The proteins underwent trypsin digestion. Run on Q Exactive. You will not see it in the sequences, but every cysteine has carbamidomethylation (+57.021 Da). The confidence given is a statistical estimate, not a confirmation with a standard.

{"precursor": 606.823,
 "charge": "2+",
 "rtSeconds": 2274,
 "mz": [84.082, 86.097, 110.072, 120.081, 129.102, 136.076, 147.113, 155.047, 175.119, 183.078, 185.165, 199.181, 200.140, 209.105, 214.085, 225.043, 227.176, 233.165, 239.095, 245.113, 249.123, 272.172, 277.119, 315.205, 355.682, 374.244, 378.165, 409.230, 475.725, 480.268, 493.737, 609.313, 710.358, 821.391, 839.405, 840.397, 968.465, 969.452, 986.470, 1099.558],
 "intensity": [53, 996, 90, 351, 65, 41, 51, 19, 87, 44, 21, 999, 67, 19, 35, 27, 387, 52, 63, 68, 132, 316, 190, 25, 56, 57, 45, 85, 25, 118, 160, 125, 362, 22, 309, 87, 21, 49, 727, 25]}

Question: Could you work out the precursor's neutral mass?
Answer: 1211.631 Da, found by subtracting 1.00728 from the m/z and multiplying the difference by 2.

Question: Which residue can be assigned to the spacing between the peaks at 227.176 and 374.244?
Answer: Measured gap 147.068 versus residue mass 147.068: a match to phenylalanine (F).

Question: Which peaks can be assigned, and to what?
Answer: 175.119 = y1 +R, 272.172 = y2 +P, 409.230 = y3 +H, 480.268 = y4 +A, 609.313 = y5 +E, 710.358 = y6 +T, 355.682 = y6^2, 839.405 = y7 +E, 986.470 = y8 +F, 493.737 = y8^2, 1099.558 = y9 +I, 227.176 = b2 +LI, 374.244 = b3 +F, 821.391 = y7-H2O, 968.465 = y8-H2O, 969.452 = y8-NH3, 199.181 = a2, 209.105 = int(AH), 249.123 = int(FE-CO), 277.119 = int(FE), 378.165 = int(FET), 86.097 = immonium L/I, 110.072 = immonium H, 120.081 = immonium F

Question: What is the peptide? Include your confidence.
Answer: LIFETEAHPR
Probability: 0.99
Next best: -

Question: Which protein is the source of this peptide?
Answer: SRPBCC family protein (Pden_1810, A1B313), residues 105 to 114.

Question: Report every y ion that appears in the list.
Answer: y1, y2, y3, y4, y5, y6, y7, y8 and y9.

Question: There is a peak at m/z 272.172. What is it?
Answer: The peak at m/z 272.172 is y2: the last 2 residues (PR), charge 1+.

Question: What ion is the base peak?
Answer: Peak at m/z 199.181, assigned a2: the first 2 residues (LI), charge 1+, minus CO.